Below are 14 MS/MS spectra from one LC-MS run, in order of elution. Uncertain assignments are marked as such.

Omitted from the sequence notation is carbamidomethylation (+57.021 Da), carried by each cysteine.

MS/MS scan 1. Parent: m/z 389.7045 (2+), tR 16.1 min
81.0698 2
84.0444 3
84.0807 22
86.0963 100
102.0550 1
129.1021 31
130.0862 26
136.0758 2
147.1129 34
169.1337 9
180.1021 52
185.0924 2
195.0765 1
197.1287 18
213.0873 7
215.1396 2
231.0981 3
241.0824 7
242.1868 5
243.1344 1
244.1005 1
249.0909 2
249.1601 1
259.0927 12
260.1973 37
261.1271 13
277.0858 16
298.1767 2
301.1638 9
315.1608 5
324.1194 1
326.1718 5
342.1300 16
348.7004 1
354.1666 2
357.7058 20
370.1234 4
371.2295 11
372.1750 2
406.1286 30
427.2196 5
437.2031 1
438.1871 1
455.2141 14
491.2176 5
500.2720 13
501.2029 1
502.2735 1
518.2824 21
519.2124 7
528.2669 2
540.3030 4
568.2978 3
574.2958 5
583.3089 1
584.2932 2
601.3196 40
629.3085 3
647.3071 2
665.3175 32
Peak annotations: none
Proposed sequence: not identified
Observed mass: 777.394 Da

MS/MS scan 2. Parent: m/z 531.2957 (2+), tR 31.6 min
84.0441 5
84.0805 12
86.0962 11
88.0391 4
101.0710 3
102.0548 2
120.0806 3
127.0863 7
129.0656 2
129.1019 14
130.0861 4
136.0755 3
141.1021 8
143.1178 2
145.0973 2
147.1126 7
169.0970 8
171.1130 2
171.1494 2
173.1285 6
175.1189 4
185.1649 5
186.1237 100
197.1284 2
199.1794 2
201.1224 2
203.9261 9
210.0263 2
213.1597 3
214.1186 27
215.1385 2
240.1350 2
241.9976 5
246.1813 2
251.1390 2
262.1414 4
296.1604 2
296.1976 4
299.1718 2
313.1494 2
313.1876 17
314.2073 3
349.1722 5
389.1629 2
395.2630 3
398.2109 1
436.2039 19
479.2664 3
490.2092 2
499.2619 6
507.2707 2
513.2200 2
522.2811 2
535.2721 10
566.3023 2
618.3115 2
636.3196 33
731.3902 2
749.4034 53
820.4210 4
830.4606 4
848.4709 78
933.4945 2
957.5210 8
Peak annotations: 84.08 imm K-17 | 86.10 imm L/I | 88.04 imm D | 129.10 y1-18 | 130.09 y1-17 | 147.11 y1 | 173.13 int TV-28 | 185.16 int VI-28 | 186.12 a2 | 197.13 int IT-18 | 201.12 int TV | 213.16 int VI | 214.12 b2 | 215.14 int IT | 262.14 y2 | 296.16 b3-17 | 296.20 int VIT-18 | 313.19 b3 | 314.21 int VIT | 349.17 y3 | 436.20 y4 | 535.27 y5 | 618.31 y6-18 | 636.32 y6 | 731.39 y7-18 | 749.40 y7 | 830.46 y8-18 | 848.47 y8
Proposed sequence: NVVITVSSDK
Posterior probability: 0.99
Modified residues: none | Elemental formula: C45H80N12O17 | Precursor error: +0.4 ppm | Observed mass: 1060.577 Da

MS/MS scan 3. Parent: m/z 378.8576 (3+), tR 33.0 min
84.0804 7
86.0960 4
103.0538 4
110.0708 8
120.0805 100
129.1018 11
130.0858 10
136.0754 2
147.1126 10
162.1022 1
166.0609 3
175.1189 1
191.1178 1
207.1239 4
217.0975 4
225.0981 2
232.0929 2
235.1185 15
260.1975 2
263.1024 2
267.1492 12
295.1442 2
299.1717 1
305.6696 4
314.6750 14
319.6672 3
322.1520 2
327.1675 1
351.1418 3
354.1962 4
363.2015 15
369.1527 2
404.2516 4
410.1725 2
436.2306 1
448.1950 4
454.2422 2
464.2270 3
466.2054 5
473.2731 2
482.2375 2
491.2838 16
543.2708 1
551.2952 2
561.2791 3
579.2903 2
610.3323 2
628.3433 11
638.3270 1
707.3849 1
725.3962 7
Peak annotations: 84.08 imm K-17 | 86.10 imm L/I | 110.07 imm H | 120.08 imm F | 129.10 y1-18 | 130.09 y1-17 | 147.11 y1 | 207.12 int PH-28 | 225.10 int HS | 232.09 int SGS | 235.12 int PH | 260.20 y2 | 263.10 int FD | 267.15 a2 | 295.14 b2 | 305.67 y6-18(2+) | 314.68 y6(2+) | 322.15 int PHS | 354.20 y7-18(2+) | 363.20 y7(2+) | 369.15 int HSGS | 404.25 y4 | 410.17 b3 | 466.21 int PHSGS | 473.27 y5-18 | 491.28 y5 | 579.29 int PHSGSI | 610.33 y6-18 | 628.34 y6 | 707.38 y7-18 | 725.40 y7
Proposed sequence: FFDPHSGSIK
Posterior probability: 0.99
Modified residues: none | Elemental formula: C53H75N13O15 | Precursor error: +0.4 ppm | Observed mass: 1133.551 Da

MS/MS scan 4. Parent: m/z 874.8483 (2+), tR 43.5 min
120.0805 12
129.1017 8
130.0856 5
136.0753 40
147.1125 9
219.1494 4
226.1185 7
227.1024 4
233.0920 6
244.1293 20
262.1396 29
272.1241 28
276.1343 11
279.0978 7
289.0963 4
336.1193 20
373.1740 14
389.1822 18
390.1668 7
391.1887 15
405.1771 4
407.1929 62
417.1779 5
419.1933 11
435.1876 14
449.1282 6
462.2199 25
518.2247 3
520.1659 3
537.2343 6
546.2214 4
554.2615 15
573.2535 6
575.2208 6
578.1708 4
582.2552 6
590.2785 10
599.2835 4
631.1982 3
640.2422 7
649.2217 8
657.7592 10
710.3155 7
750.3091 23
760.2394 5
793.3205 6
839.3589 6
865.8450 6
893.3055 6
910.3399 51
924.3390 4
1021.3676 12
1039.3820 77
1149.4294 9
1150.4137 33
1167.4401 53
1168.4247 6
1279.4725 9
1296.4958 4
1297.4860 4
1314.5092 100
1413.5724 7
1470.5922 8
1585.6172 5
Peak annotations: none
Proposed sequence: no reliable match
Observed mass: 1747.682 Da

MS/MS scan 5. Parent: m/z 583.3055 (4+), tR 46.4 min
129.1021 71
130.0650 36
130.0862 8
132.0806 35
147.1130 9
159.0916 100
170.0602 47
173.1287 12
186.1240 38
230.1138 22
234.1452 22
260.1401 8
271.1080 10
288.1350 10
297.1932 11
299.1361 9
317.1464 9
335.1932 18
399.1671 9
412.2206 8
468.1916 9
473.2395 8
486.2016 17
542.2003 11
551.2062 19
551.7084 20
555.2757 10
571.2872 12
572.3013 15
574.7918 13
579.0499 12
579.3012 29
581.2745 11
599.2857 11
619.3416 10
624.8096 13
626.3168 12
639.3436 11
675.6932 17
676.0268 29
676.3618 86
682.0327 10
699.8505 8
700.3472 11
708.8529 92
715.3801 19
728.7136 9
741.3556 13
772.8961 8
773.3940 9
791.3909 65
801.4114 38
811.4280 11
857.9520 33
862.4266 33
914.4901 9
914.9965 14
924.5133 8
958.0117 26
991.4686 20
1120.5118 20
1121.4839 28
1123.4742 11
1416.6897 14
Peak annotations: none
Proposed sequence: no peptide assigned
Observed mass: 2329.193 Da

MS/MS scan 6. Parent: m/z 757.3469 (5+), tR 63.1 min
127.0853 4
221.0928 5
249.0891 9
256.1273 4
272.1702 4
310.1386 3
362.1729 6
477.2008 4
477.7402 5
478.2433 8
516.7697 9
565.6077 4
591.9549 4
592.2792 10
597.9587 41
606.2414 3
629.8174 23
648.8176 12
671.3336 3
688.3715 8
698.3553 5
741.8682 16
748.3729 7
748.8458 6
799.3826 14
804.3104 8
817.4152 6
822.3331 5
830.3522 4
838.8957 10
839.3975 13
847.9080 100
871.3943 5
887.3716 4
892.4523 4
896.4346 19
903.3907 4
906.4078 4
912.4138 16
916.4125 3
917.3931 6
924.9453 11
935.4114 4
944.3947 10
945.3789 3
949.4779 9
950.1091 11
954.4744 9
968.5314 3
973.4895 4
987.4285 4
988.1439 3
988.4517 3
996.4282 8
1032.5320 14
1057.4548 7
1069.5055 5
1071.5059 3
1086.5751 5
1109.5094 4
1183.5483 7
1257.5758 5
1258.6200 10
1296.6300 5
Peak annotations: 221.09 a2 | 249.09 b2 | 272.17 y2 | 310.14 int PPD | 362.17 b3 | 477.20 b4 | 477.74 y8(2+) | 565.61 y15(3+) | 592.28 y10(2+) | 597.96 y16(3+) | 606.24 b5 | 648.82 y11(2+) | 688.37 y6 | 698.36 y12(2+) | 741.87 y13(2+) | 799.38 y14(2+) | 804.31 b7-18 | 817.42 y7 | 838.90 y15-18(2+) | 839.40 y15-17(2+) | 847.91 y15(2+) | 896.43 y16(2+) | 903.39 b15(2+) | 912.41 y24(3+) | 917.39 b8-18 | 924.95 y17(2+) | 935.41 b8 | 950.11 y25(3+) | 954.47 y8 | 987.43 b17-18(2+) | 996.43 b17(2+) | 1069.51 y9 | 1109.51 y20-18(2+) | 1183.55 y10 | 1296.63 y11
Proposed sequence: M(+15.99)TIDEESLLNNRDEEEGPPDSVLNDHESNSKPR
Posterior probability: 0.99
Modified residues: oxidation on M1 | Elemental formula: C153H244N46O64S | Precursor error: +0.2 ppm | Observed mass: 3781.698 Da

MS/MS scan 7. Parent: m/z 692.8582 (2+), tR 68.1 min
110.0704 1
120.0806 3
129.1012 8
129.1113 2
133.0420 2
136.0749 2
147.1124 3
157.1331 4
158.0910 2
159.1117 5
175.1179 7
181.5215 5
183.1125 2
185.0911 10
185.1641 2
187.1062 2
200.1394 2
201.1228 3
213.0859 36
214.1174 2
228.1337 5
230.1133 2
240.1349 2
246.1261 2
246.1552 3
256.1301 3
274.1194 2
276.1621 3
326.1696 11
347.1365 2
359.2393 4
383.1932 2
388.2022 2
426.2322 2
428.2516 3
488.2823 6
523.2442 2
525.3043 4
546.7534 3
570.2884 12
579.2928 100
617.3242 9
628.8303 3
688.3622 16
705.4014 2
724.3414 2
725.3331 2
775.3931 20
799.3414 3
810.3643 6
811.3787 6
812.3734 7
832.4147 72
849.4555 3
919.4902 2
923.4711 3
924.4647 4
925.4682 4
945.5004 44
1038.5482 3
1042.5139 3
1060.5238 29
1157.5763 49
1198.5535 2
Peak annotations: none
Proposed sequence: unidentified
Observed mass: 1383.702 Da

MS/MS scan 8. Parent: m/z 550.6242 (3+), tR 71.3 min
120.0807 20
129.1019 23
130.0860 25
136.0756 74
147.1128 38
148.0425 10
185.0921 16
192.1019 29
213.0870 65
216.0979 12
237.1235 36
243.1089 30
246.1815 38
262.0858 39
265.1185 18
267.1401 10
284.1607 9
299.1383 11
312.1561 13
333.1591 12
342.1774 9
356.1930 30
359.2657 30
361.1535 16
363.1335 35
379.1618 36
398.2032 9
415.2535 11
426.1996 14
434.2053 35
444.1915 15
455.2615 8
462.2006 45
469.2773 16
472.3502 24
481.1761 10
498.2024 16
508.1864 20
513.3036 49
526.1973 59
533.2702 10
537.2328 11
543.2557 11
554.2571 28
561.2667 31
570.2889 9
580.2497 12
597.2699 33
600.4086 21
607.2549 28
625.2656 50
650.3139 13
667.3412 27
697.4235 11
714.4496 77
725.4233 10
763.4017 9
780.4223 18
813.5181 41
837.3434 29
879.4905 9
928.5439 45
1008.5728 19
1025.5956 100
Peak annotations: 129.10 y1-18 | 130.09 y1-17 | 136.08 imm Y | 147.11 y1 | 185.09 int PD-28 | 213.09 int PD | 216.10 int TGG | 237.12 a2 | 243.11 int NQ | 246.18 y2 | 262.09 int GGM(+15.99) | 265.12 b2 | 312.16 int VPD | 342.18 int VNQ | 356.19 int NQI | 359.27 y3 | 361.15 b4-18 | 363.13 int TGGM(+15.99) | 379.16 b4 | 426.20 int PDVN | 455.26 int VNQI | 462.20 b5-64 | 469.28 int NQII | 472.35 y4 | 498.20 a5 | 508.19 b5-18 | 513.30 y9(2+) | 526.20 b5 | 554.26 int PDVNQ | 561.27 b6-64 | 597.27 a6 | 600.41 y5 | 607.25 b6-18 | 625.27 b6 | 667.34 int PDVNQI | 697.42 y6-17 | 714.45 y6 | 813.52 y7 | 837.34 b8 | 928.54 y8 | 1008.57 y9-17 | 1025.60 y9
Proposed sequence: YTGGM(+15.99)VPDVNQIIVK
Posterior probability: 0.99
Modified residues: oxidation on M5 | Elemental formula: C73H120N18O23S | Precursor error: +0.8 ppm | Observed mass: 1648.851 Da

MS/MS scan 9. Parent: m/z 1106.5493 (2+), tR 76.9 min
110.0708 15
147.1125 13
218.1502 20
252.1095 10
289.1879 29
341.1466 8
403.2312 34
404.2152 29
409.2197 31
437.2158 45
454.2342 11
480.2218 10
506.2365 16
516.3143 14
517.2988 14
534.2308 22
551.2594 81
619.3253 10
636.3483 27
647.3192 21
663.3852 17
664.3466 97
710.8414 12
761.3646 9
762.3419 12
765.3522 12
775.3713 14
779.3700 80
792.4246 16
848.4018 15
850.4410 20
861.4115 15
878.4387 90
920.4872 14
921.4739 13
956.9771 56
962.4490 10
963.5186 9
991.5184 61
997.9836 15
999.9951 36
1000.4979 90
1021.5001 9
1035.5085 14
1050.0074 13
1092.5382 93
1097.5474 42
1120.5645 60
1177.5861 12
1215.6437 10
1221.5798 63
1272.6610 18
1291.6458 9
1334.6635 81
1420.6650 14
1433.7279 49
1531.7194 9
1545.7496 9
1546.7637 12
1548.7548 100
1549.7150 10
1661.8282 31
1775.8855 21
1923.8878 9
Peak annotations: none
Proposed sequence: not identified
Observed mass: 2211.084 Da

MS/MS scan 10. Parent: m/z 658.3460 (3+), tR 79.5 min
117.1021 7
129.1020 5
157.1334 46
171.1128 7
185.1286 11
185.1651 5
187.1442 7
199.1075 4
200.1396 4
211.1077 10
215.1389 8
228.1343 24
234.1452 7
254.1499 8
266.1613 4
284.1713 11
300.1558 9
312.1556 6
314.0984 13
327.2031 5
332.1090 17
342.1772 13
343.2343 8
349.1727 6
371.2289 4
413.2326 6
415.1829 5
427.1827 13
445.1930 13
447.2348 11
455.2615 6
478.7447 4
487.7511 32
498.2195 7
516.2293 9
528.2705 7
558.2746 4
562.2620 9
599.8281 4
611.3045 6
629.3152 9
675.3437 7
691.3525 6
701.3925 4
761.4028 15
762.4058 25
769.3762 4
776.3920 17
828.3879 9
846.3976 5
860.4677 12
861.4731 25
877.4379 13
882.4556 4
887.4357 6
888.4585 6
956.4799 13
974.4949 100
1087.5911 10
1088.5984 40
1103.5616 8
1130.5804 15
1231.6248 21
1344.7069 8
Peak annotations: 129.10 y1-18 | 157.13 a2 | 171.11 int PT-28 | 185.13 b2 | 187.14 int TI-28 | 199.11 int PT | 215.14 int TI | 254.15 int GVP | 266.16 y2-18 | 284.17 y2 | 300.16 b3 | 314.10 int DDT-18 | 332.11 int DDT | 371.23 int ITGV | 415.18 b4 | 445.19 int LDDT | 447.23 y3 | 478.74 y8-18(2+) | 487.75 y8(2+) | 498.22 b5-18 | 516.23 b5 | 562.26 y4 | 611.30 b6-18 | 629.32 b6 | 675.34 y5 | 776.39 y6 | 877.44 y7 | 882.46 b9-18 | 956.48 y8-18 | 974.49 y8 | 1130.58 y10 | 1231.62 y11 | 1344.71 y12
Proposed sequence: ALDDTIITGVPTTIDYHK
Posterior probability: 0.99
Modified residues: none | Elemental formula: C88H141N21O30 | Precursor error: +0.4 ppm | Observed mass: 1972.016 Da
Likely interfering peptide: VQNLVAEIVDSK/2 at m/z 657.87, with 228.13 b2 | 234.15 y2 | 342.18 b3 | 349.17 y3 | 455.26 b4 | 761.40 y7 | 860.47 y8 | 1087.59 y10

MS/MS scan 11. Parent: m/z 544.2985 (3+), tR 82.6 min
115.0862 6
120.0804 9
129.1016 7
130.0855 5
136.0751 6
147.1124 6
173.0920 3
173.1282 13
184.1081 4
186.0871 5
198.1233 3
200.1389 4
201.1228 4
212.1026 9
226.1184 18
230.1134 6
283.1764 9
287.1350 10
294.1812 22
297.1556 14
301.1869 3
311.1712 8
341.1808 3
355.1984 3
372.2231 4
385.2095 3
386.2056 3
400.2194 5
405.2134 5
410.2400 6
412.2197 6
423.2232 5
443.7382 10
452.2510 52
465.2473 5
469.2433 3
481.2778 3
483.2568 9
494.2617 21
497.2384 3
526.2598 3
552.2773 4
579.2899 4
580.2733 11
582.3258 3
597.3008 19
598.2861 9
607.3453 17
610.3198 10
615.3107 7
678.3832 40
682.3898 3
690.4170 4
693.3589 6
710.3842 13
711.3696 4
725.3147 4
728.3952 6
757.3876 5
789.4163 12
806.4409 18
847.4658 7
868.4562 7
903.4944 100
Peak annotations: 120.08 imm F | 129.10 y1-18 | 130.09 y1-17 | 147.11 y1 | 173.09 int TA | 173.13 int TV-28 | 186.09 int AN | 198.12 int PQ-28 | 201.12 int TV | 212.10 b3-18 | 226.12 int PQ | 230.11 b3 | 287.14 int TAN | 294.18 y2 | 297.16 int PQA | 311.17 b4-18 | 385.21 int AIAE | 386.21 int VTAN | 400.22 int TANI | 405.21 y3-18 | 410.24 int IPQA | 412.22 b5-18 | 423.22 y3 | 443.74 y8-17(2+) | 452.25 y8(2+) | 481.28 int PQAIA | 483.26 b6-18 | 494.26 y4 | 597.30 b7-18 | 598.29 b7-17 | 607.35 y5 | 610.32 int PQAIAE | 615.31 b7 | 678.38 y6 | 710.38 b8-18 | 711.37 b8-17 | 728.40 b8 | 789.42 y7-17 | 806.44 y7 | 903.49 y8
Proposed sequence: AGTVTANIPQAIAEFK
Posterior probability: 0.99
Modified residues: none | Elemental formula: C73H119N19O23 | Precursor error: +0.6 ppm | Observed mass: 1629.874 Da

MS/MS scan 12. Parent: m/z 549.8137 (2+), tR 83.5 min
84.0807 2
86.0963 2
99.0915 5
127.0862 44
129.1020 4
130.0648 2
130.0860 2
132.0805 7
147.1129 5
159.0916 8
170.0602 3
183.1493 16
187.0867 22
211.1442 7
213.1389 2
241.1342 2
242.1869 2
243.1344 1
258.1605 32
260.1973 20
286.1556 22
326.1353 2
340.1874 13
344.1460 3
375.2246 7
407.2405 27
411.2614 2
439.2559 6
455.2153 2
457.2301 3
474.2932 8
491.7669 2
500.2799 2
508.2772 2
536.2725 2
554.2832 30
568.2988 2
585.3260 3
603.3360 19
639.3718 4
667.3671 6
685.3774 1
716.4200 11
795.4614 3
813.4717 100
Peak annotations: 84.08 imm K-17 | 86.10 imm L/I | 129.10 y1-18 | 130.09 y1-17 | 147.11 y1 | 159.09 imm W | 183.15 int PI-28 | 211.14 int PI | 242.19 y2-18 | 243.13 int IE | 258.16 a2 | 260.20 y2 | 286.16 b2 | 326.14 int EVD-18 | 340.19 int PIE | 344.15 int EVD | 375.22 y3 | 407.24 y7(2+) | 439.26 int PIEV | 457.23 int IEVD | 474.29 y4 | 491.77 y8-17(2+) | 500.28 y8(2+) | 554.28 int PIEVD | 585.33 y5-18 | 603.34 y5 | 667.37 int PIEVDL | 716.42 y6 | 795.46 y7-18 | 813.47 y7
Proposed sequence: VWPIEVDLK
Posterior probability: 0.99
Modified residues: none | Elemental formula: C53H83N11O14 | Precursor error: +0.7 ppm | Observed mass: 1097.613 Da

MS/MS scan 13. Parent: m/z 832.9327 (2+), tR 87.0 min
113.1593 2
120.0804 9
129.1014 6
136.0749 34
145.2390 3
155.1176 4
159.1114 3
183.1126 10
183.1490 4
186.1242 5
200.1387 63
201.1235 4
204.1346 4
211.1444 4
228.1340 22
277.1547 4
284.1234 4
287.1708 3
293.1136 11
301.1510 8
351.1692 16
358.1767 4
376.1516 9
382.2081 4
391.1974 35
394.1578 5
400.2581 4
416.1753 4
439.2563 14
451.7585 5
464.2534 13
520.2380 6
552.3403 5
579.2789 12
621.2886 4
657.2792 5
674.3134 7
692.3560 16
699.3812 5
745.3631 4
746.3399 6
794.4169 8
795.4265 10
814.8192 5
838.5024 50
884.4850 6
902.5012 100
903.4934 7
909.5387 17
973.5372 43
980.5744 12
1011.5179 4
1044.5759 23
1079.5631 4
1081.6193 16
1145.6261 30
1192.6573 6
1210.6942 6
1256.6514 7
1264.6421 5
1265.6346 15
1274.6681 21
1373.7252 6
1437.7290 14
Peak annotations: 129.10 y1-18 | 136.07 imm Y | 183.15 int PL-28 | 186.12 y2-18 | 200.14 a2 | 204.13 y2 | 211.14 int PL | 228.13 b2 | 277.15 int LY | 287.17 y3-64 | 293.11 int YE | 351.17 y3 | 376.15 int DIM(+15.99) | 391.20 b3 | 394.16 int YET | 400.26 y4-64 | 439.26 int PLLD | 451.76 y8(2+) | 464.25 y4 | 520.24 b4 | 552.34 int PLLDI | 579.28 y5 | 621.29 b5 | 674.31 b6-18 | 746.34 b7-17 | 838.50 y8-64 | 884.49 y8-18 | 902.50 y8 | 909.54 y9-64 | 973.54 y9 | 980.57 y10-64 | 1044.58 y10 | 1081.62 y11-64 | 1145.63 y11 | 1256.65 y12-18 | 1274.67 y12 | 1373.73 y13-64 | 1437.73 y13
Proposed sequence: NLYETAAPLLDIM(+15.99)GK
Posterior probability: 0.99
Modified residues: oxidation on M13 | Elemental formula: C74H121N17O24S | Precursor error: +1.0 ppm | Observed mass: 1663.851 Da

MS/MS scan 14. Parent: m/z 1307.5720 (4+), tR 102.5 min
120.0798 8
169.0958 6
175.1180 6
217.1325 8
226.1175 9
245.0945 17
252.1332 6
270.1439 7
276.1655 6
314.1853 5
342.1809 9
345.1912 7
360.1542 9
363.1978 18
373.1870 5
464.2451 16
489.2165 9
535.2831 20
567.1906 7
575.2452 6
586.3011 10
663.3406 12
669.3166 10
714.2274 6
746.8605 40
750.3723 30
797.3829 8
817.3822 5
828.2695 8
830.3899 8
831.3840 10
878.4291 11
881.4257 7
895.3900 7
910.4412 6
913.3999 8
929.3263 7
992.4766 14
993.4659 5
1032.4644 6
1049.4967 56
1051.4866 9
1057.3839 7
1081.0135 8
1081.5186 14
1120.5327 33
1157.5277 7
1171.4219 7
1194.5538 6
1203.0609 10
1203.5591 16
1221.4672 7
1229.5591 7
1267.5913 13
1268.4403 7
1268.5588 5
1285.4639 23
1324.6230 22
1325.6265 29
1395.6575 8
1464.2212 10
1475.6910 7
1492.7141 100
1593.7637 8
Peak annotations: none
Proposed sequence: unknown
Observed mass: 5226.259 Da

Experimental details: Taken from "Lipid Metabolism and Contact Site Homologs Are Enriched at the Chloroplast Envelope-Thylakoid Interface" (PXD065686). The biological source of the sample is Lathyrus oleraceus. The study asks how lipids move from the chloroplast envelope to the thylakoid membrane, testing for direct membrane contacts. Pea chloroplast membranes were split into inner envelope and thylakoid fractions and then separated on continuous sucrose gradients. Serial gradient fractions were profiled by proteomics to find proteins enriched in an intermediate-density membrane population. Conditions of this sample: material: chloroplast membrane fraction; extract: sucrose gradient membrane fraction, in-gel tryptic digest. Proteolysis was carried out with trypsin. Spectra were acquired on Orbitrap Eclipse.